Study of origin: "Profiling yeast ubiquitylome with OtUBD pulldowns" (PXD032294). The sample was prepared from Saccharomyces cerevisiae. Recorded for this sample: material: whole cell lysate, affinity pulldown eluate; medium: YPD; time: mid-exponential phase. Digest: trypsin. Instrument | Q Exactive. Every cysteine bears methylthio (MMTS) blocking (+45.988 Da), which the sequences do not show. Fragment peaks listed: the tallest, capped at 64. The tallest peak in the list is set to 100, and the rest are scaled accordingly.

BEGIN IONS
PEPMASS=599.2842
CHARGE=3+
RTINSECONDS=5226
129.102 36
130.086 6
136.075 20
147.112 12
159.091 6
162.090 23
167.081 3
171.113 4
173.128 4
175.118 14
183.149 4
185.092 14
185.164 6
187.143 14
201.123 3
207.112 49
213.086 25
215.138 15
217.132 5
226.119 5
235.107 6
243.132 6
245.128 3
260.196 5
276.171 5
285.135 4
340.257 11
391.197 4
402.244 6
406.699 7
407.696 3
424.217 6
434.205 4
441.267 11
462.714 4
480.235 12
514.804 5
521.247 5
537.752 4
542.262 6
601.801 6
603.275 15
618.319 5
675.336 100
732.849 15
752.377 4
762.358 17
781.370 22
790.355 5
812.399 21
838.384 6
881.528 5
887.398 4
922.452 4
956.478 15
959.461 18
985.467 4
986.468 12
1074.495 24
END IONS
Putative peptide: FSPDFKDFHGSEINR
Probability correct: 0.99
Other contenders: nothing close
Modified residues: none
Theoretical neutral mass: 1794.8325 Da
Mass error: -1.0 ppm
Share of listed intensity explained: 59%
Protein match: SAGA complex/transcription factor TFIID complex subunit TAF5 (TAF5, P38129)
Species: Saccharomyces cerevisiae
Residues the ladder does not order: F1-S2, D4-F5, S11-E12, I13-N14
Annotation:
175.118: y1
402.244: y3
618.319: y5
675.336: y6
812.399: y7
406.699: y7(2+)
959.461: y8
480.235: y8(2+)
1074.495: y9
537.752: y9(2+)
601.801: y10(2+)
732.849: y12(2+)
781.370: y13(2+)
521.247: y13(3+)
235.107: b2
207.112: a2
167.081: SP-18 internal
185.092: SP internal
213.086: PD internal
215.138: EI-28 internal
243.132: EI internal
276.171: FK internal
285.135: FH internal
391.197: DFK internal
603.275: PDFKD internal